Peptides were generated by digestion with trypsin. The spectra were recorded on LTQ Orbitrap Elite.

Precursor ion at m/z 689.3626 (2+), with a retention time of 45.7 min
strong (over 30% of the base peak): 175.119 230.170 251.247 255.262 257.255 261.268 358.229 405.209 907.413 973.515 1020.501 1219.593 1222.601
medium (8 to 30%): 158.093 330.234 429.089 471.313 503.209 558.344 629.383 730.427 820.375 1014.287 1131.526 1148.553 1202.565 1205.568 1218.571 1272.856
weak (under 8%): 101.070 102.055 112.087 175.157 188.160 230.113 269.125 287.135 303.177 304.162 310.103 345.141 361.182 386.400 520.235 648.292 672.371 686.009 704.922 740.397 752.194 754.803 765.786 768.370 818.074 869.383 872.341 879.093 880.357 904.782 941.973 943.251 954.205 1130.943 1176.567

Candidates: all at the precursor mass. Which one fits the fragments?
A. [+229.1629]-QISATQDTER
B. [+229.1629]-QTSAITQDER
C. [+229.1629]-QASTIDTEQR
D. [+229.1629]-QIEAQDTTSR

[+229.1629]-QISATQDTER, candidate A.

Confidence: very strong, 99%
Ion assignments: Imm-Q = 101.070, Imm-E = 102.055, Imm-R-NH3 = 112.087, y1-NH3 = 158.093, y1 = 175.119, tag ion = 230.170, y2-NH3 = 287.135, y2 = 304.162, a1 = 330.234, int. TQD = 345.141, b1 = 358.229, y3 = 405.209, b2 = 471.313, y4-NH3 = 503.209, y4 = 520.235, b3 = 558.344, b4 = 629.383, y5 = 648.292, b5 = 730.427, y7 = 820.375, y8 = 907.413, b7 = 973.515, y9 = 1020.501